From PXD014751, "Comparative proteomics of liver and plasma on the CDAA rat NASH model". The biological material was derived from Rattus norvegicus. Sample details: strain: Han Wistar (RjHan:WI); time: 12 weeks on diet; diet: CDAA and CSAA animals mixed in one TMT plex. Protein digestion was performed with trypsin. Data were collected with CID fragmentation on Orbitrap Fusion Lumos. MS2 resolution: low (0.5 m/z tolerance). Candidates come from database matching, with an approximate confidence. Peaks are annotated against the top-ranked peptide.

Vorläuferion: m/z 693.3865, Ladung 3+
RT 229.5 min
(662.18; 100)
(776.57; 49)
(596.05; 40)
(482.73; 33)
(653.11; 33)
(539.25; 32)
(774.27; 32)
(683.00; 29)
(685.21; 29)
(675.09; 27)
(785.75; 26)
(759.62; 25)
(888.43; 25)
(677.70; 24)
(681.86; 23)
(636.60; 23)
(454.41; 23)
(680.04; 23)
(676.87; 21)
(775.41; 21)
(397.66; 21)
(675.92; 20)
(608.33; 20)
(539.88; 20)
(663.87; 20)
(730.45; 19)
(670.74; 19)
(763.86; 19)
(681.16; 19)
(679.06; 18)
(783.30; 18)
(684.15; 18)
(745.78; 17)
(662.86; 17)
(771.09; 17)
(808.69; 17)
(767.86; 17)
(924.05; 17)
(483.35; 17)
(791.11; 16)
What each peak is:
| m/z | ion |
|---|---|
| 397.66 | b5 2+ |
| 454.41 | b6 2+ |
| 482.73 | b7 2+ |
| 539.25 | b8 2+ |
| 596.05 | b9 2+ |
| 608.33 | b4 |
| 653.11 | b10 2+ |
| 774.27 | y7 |
| 775.41 | y7 M+1 |
| 888.43 | y8 |
| 924.05 | b15 2+ |
Putative peptide: [TMT6plex]-ALGHWLGLLNADGWIGR
Estimated confidence: almost certain
PTMs: a TMT 6/10/11-plex tag on the N-terminus; Elemental formula: C94[13C]4H149N26[15N]O23; Calculated mass: 2077.1424 Da; Precursor mass error: -2.3 ppm; Explained intensity: 29%; Backbone bonds with an ion: 8 of 16; Protein's organism: Rattus norvegicus; Neutral mass: 2077.138 Da; Cleavage: one end was not made by the enzyme